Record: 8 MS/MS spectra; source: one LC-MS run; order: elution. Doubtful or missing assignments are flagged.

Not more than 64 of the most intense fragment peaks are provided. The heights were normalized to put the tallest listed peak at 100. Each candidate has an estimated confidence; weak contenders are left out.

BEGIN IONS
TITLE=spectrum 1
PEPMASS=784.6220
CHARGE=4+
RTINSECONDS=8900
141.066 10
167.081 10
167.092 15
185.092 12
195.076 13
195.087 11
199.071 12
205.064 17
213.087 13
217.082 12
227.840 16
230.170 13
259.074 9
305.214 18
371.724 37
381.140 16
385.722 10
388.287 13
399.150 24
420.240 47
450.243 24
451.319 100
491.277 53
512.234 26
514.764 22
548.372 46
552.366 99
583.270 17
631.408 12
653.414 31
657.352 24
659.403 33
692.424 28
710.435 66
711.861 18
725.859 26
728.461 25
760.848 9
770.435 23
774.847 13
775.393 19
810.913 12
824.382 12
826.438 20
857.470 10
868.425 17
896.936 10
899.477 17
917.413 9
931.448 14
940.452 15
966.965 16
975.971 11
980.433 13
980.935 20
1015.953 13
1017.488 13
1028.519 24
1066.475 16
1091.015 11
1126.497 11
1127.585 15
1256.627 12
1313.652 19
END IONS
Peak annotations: 451.319: y(1) +K[+304.2071]; 552.366: y(2) +T; 653.414: y(3) +T; 710.435: y(4) +G; 857.470: y(5) +M[+15.9949]; 420.240: b(1) +[+304.2071]-D; 491.277: b(2) +A; 1126.497: b(7); 774.847: b(11)(2+); 824.382: b(12)(2+) +V; 917.413: b(14)(2+) +AD; 692.424: y(4)-18; 657.352: b(4)-98; 770.435: b(5)-98; 899.477: b(6)-98; 1028.519: b(7)-98; 1127.585: b(8)-98; 1256.627: b(9)-98; 1313.652: b(10)-98; 725.859: b(11)-98(2+); 775.393: b(12)-98(2+); 810.913: b(13)-98(2+); 896.936: b(15)-98(2+); 940.452: b(16)-98(2+); 980.433: b(16)-18(2+); 975.971: b(17)-98(2+); 1015.953: b(17)-18(2+); 1066.475: b(18)-18(2+); 1091.015: b(19)-98(2+); 167.092: internal-GH-28; 195.087: internal-GH; 205.064: internal-M[+15.9949]G; 305.214: whole tag; 980.935: b(16)-18(2+) isotope
Peptide: [+304.2071]-DAPS[+79.9663]LEEVEGHVADGSATEM[+15.9949]GTTK[+304.2071]
Probability: 99%

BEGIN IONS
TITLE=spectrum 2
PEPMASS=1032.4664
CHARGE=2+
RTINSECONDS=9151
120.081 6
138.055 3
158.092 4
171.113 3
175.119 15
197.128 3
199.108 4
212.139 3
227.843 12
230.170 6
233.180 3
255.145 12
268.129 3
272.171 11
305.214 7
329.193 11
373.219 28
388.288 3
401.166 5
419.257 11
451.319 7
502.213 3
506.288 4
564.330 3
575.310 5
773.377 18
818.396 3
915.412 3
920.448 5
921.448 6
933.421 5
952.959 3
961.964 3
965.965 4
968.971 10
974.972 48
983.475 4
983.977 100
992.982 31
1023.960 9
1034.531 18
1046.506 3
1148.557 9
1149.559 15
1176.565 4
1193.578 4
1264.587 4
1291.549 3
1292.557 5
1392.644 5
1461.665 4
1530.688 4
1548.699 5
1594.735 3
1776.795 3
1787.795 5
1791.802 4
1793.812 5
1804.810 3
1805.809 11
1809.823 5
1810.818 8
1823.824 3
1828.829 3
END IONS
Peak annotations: 175.119: y(1) +R; 272.171: y(2) +P; 373.219: y(3) +T; 773.377: y(7); 920.448: y(8) +F; 1148.557: y(10) +DL; 419.257: b(1) +[+304.2071]-N; 506.288: b(2) +S; 1291.549: b(8); 158.092: y(1)-17; 255.145: y(2)-17; 575.310: b(3)-98; 818.396: b(5)-98; 933.421: b(6)-98; 1046.506: b(7)-98; 1193.578: b(8)-98; 983.475: precursor-98(2+); 1023.960: precursor-17(2+); 401.166: internal-PTSD; 502.213: internal-PTSDT; 120.081: immonium F; 305.214: whole tag; 1292.557: b(8) isotope
Peptide: [+304.2071]-NSS[+79.9663]QDDLFPTSDTPR
Probability: 98%

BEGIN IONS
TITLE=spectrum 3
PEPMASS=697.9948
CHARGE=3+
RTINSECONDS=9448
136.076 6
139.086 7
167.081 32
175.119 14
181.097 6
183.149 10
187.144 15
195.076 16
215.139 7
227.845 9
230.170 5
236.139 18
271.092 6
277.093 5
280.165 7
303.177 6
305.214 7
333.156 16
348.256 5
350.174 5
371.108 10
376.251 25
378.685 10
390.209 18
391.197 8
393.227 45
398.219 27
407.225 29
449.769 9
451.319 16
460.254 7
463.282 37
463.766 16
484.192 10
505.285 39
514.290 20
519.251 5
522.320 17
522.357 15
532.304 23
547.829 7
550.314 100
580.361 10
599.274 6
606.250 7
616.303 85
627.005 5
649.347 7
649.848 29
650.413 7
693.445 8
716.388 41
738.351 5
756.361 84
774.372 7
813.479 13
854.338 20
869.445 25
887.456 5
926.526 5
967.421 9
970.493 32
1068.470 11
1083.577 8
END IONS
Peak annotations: 175.119: y(1) +R; 303.177: y(2) +Q; 390.209: y(3) +S; 519.251: y(4) +E; 616.303: y(5) +P; 854.338: y(7) +GT[+79.9663]; 967.421: y(8) +I; 1068.470: y(9) +T; 376.251: b(1) +[+304.2071]-A; 463.282: b(2) +S; 550.314: b(3) +S; 599.274: y(5)-17; 350.174: y(6)-98(2+); 756.361: y(7)-98; 378.685: y(7)-98(2+); 869.445: y(8)-98; 970.493: y(9)-98; 1083.577: y(10)-98; 532.304: b(3)-18; 716.388: b(5)-98; 926.526: b(7)-98; 348.256: a(1); 522.320: a(3); 187.144: internal-LT-28; 215.139: internal-LT; 305.214: whole tag
Peptide: [+304.2071]-ASSPS[+79.9663]PLTIGT[+79.9663]PESQR
Probability: 99%

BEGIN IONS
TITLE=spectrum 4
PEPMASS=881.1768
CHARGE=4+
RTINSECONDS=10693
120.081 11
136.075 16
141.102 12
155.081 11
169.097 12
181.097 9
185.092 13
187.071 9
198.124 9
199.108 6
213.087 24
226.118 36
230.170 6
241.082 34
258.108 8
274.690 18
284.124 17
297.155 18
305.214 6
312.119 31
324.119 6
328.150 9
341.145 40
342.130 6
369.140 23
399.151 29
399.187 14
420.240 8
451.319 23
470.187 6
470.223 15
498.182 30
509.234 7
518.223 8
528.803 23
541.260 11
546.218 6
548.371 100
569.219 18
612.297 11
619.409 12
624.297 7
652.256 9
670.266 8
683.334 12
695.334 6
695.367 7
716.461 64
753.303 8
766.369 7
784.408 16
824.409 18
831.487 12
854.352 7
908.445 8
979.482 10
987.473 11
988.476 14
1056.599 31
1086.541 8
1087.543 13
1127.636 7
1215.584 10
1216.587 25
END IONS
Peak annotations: 451.319: y(1) +K[+304.2071]; 548.371: y(2) +P; 274.690: y(2)(2+); 619.409: y(3) +A; 716.461: y(4) +P; 831.487: y(5) +D; 1056.599: y(7) +PQ; 528.803: y(7)(2+); 1127.636: y(8) +A; 241.082: b(2)-98; 312.119: b(3)-98; 369.140: b(4)-98; 498.182: b(5)-98; 569.219: b(6)-98; 670.266: b(7)-98; 141.102: internal-AP-28; 169.097: internal-AP; 181.097: internal-PT-18; 185.092: internal-DP-28; 187.071: internal-GE; 198.124: internal-PQ-28; 199.108: internal-PT; 213.087: internal-DP; 226.118: internal-PQ; 258.108: internal-EAG; 284.124: internal-DPA; 297.155: internal-PQA; 328.150: internal-PTE; 341.145: internal-PQD; 399.187: internal-APTE; 470.223: internal-PTEAA; 509.234: internal-PQDPA; 541.260: internal-PTEAAA; 624.297: internal-PQAPTE; 305.214: whole tag
Peptide: [+42.0106]-S[+79.9663]EAGEATTTTTTTLPQAPTEAAAAAPQDPAPK[+304.2071]
Probability: 90%

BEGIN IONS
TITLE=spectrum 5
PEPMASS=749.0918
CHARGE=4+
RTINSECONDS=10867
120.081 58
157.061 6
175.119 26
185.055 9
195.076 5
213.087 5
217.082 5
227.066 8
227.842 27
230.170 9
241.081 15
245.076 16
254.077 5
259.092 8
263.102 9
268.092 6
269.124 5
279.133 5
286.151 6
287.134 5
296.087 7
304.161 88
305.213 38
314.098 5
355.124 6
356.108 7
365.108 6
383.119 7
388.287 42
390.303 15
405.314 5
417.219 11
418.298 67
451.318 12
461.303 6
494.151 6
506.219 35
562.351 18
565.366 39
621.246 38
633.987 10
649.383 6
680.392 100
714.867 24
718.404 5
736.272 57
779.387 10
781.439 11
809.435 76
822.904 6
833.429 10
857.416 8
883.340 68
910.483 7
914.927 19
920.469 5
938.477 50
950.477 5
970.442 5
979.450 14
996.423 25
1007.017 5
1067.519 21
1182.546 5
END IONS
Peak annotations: 175.119: y(1) +R; 304.161: y(2) +E; 506.219: y(4) +SD; 621.246: y(5) +D; 736.272: y(6) +D; 883.340: y(7) +F; 996.423: y(8) +L; 714.867: y(9)(2+) +K[+304.2071]; 779.387: y(10)(2+) +E; 822.904: y(11)(2+) +S; 418.298: b(1) +[+304.2071]-L; 565.366: b(2) +F; 680.392: b(3) +D; 809.435: b(4) +E; 938.477: b(5) +E; 1067.519: b(6) +E; 1182.546: b(7) +D; 286.151: y(2)-18; 287.134: y(2)-17; 857.416: y(12)-98(2+); 914.927: y(13)-98(2+); 979.450: y(14)-98(2+); 920.469: b(5)-18; 950.477: b(11)-98(2+); 1007.017: b(12)-98(2+); 390.303: a(1); 781.439: a(4); 910.483: a(5); 217.082: internal-SE; 227.066: internal-DE-18; 241.081: internal-EE-18; 245.076: internal-DE; 259.092: internal-EE; 263.102: internal-FD; 562.351: internal-EK[+304.2071]; 649.383: internal-SEK[+304.2071]; 120.081: immonium F; 305.213: whole tag
Peptide: [+304.2071]-LFDEEEDS[+79.9663]SEK[+304.2071]LFDDSDER
Probability: 75%
Alternative assignments: [+304.2071]-LFDEEEDSS[+79.9663]EK[+304.2071]LFDDSDER (20%)

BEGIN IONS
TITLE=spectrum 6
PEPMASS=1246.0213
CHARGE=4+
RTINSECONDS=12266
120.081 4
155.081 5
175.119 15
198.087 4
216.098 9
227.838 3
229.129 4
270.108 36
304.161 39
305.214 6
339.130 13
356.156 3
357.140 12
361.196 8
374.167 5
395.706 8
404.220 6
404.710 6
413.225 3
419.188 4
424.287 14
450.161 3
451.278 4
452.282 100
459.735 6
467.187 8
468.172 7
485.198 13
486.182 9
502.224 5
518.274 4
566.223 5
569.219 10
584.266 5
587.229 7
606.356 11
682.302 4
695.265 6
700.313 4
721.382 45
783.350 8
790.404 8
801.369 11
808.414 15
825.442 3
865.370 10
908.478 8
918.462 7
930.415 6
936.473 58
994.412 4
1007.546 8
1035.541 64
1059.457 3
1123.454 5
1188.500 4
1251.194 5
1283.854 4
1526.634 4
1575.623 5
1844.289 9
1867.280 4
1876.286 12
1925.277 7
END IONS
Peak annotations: 175.119: y(1) +R; 304.161: y(2) +E; 419.188: y(3) +D; 566.223: y(4) +M[+15.9949]; 695.265: y(5) +E; 865.370: y(7) +GL; 994.412: y(8) +E; 1123.454: y(9) +E; 452.282: b(1) +[+304.2071]-F; 606.356: b(3) +PG; 721.382: b(4) +D; 808.414: b(5) +S; 936.473: b(6) +Q; 1035.541: b(7) +V; 502.224: y(4)-64; 339.130: y(5)-18(2+); 801.369: y(7)-64; 930.415: y(8)-64; 1059.457: y(9)-64; 1188.500: y(10)-64; 1575.623: y(26)-17(2+); 790.404: b(5)-18; 918.462: b(6)-18; 424.287: a(1); 908.478: a(6); 1007.546: a(7); 155.081: internal-PG; 198.087: internal-SQ-18; 216.098: internal-SQ; 270.108: internal-PGD; 357.140: internal-PGDS; 485.198: internal-PGDSQ; 584.266: internal-PGDSQV; 120.081: immonium F; 305.214: whole tag
Peptide: [+304.2071]-FPGDSQVPGDS[+79.9663]ETLTFQALPSRDSS[+79.9663]EEEEEEEEGLEM[+15.9949]DER
Probability: 15%
Alternative assignments: [+304.2071]-FPGDSQVPGDS[+79.9663]ETLTFQALPSRDS[+79.9663]SEEEEEEEEGLEM[+15.9949]DER (15%); [+304.2071]-FPGDSQVPGDS[+79.9663]ETLTFQALPS[+79.9663]RDSSEEEEEEEEGLEM[+15.9949]DER (15%); [+304.2071]-FPGDSQVPGDSET[+79.9663]LTFQALPSRDSS[+79.9663]EEEEEEEEGLEM[+15.9949]DER (5%)

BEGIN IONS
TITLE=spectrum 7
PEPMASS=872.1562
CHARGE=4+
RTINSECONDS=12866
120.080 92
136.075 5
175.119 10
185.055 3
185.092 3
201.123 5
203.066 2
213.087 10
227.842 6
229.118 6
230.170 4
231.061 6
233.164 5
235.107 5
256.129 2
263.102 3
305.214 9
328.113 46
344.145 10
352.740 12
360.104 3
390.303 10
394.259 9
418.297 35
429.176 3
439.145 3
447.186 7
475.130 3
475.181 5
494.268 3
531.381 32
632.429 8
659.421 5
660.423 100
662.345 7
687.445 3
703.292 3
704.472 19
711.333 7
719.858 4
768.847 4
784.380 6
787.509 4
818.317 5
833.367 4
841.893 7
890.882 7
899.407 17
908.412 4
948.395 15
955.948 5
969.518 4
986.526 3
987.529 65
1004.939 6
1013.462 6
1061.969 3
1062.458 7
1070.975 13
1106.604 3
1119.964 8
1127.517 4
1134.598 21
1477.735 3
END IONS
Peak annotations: 175.119: y(1) +R; 704.472: y(3) +PK[+304.2071]; 352.740: y(3)(2+); 711.333: y(8)(2+); 768.847: y(9)(2+) +D; 833.367: y(10)(2+) +E; 890.882: y(11)(2+) +D; 948.395: y(12)(2+) +D; 1004.939: y(13)(2+) +L; 1062.458: y(14)(2+) +D; 1119.964: y(15)(2+) +D; 418.297: b(1) +[+304.2071]-I; 531.381: b(2) +L; 660.423: b(3) +E; 987.529: b(6) +PDD; 1134.598: b(7) +F; 1477.735: b(10) +LDD; 687.445: y(3)-17; 787.509: y(4)-98; 394.259: y(4)-98(2+); 662.345: y(8)-98(2+); 719.858: y(9)-98(2+); 784.380: y(10)-98(2+); 841.893: y(11)-98(2+); 899.407: y(12)-98(2+); 955.948: y(13)-98(2+); 1013.462: y(14)-98(2+); 1070.975: y(15)-98(2+); 1127.517: y(16)-98(2+); 969.518: b(6)-18; 390.303: a(1); 632.429: a(3); 1106.604: a(7); 185.092: internal-PD-28; 201.123: internal-LD-28; 203.066: internal-DD-28; 213.087: internal-PD; 229.118: internal-LD; 231.061: internal-DD; 235.107: internal-DF-28; 263.102: internal-DF; 328.113: internal-PDD; 344.145: internal-LDD; 360.104: internal-DDE; 475.130: internal-DDED; 475.181: internal-PDDF; 703.292: internal-PDDFLD; 120.080: immonium F; 136.075: immonium Y; 305.214: whole tag
Peptide: [+304.2071]-ILEPDDFLDDLDDEDYEEDT[+79.9663]PK[+304.2071]R
Probability: 99%

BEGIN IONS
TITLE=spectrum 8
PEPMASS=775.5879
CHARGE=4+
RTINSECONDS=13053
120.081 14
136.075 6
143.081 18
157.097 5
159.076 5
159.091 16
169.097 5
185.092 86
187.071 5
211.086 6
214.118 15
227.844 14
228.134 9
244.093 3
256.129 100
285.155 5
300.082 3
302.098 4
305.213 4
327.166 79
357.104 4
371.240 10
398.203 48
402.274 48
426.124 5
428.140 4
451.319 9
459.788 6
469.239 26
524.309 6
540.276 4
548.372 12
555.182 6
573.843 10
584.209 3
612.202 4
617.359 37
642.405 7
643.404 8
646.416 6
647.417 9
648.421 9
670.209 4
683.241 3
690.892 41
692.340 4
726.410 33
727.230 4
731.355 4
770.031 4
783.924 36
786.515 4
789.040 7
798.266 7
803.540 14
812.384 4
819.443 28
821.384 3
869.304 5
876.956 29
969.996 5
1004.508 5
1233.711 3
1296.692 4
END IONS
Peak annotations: 451.319: y(1) +K[+304.2071]; 803.540: y(4) +PVR; 402.274: y(4)(2+); 459.788: y(5)(2+) +D; 524.309: y(6)(2+) +E; 573.843: y(7)(2+) +V; 1233.711: y(8) +S; 617.359: y(8)(2+); 690.892: y(9)(2+) +F; 726.410: y(10)(2+) +A; 783.924: y(11)(2+) +D; 819.443: y(12)(2+) +A; 876.956: y(13)(2+) +D; 969.996: y(14)(2+) +W; 185.092: b(2) +[+42.0106]-AA; 256.129: b(3) +A; 327.166: b(4) +A; 398.203: b(5) +A; 469.239: b(6) +A; 540.276: b(7) +A; 786.515: y(4)-17; 1004.508: y(15)-98(2+); 157.097: a(2); 228.134: a(3); 143.081: internal-AA; 159.076: internal-DA-28; 187.071: internal-DA; 214.118: internal-AAA; 244.093: internal-AGD; 285.155: internal-AAAA; 302.098: internal-DAD; 120.081: immonium F; 159.091: immonium W; 305.213: whole tag
Peptide: [+42.0106]-AAAAAAAGDS[+79.9663]DS[+79.9663]WDADAFSVEDPVRK[+304.2071]
Probability: 99%

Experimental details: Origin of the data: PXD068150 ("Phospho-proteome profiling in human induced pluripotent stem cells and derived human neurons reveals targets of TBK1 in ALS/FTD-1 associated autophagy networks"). Organism: Homo sapiens. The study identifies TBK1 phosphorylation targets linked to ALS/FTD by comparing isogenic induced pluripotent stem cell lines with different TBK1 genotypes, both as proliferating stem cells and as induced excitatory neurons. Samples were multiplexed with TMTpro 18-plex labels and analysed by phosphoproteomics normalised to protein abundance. Sample conditions: method: TMTpro 18-plex, Orbitrap HCD MS2. The sample was digested using trypsin. The experiment used HCD for fragmentation.